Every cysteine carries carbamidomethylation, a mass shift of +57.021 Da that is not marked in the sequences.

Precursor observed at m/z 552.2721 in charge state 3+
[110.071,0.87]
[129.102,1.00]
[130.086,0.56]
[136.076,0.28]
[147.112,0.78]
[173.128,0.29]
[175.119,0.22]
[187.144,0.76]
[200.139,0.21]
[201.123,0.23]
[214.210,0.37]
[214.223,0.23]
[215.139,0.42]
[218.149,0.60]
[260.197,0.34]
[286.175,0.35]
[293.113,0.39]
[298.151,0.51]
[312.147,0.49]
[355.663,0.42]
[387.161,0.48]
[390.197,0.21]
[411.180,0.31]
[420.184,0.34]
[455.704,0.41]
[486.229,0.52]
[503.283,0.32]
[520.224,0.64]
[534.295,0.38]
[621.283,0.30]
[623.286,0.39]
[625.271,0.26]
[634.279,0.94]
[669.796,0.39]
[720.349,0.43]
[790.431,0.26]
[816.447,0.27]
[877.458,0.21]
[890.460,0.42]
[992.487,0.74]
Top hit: DRDVHSEAELDAVAK [secure]
PTMs: none
Elemental formula: C68H111N21O27
Matched intensity: 59%
Bonds covered: 12 of 14
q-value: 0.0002
Neutral mass: 1653.794 Da
Assignments:
m/z 110.071: immonium H
m/z 129.102: y1-H2O
m/z 130.086: y1-NH3
m/z 147.112: y1
m/z 200.139: y2-H2O
m/z 201.123: y2-NH3
m/z 218.149: y2
m/z 312.147: b5++
m/z 355.663: b6++
m/z 387.161: b3
m/z 411.180: b7-H2O++
m/z 420.184: b7++
m/z 455.704: b8++
m/z 486.229: b4
m/z 503.283: y5
m/z 520.224: b9++
m/z 623.286: b5
m/z 625.271: b11-H2O++
m/z 634.279: b11++
m/z 669.796: b12++
m/z 816.447: y8

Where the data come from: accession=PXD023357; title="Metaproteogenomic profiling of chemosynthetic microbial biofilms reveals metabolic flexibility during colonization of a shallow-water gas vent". The sample: organism: microbial mat metagenome (Epsilon- and Gammaproteobacteria); material: filamentous microbial biofilm; setting: shallow-water marine gas vent, about 3 m depth; extract: total protein, Laemmli buffer and urea, in-gel trypsin digest; method: label-free nanoLC-MS/MS, C18, Q Exactive HF, data-dependent acquisition. Proteins were digested with trypsin.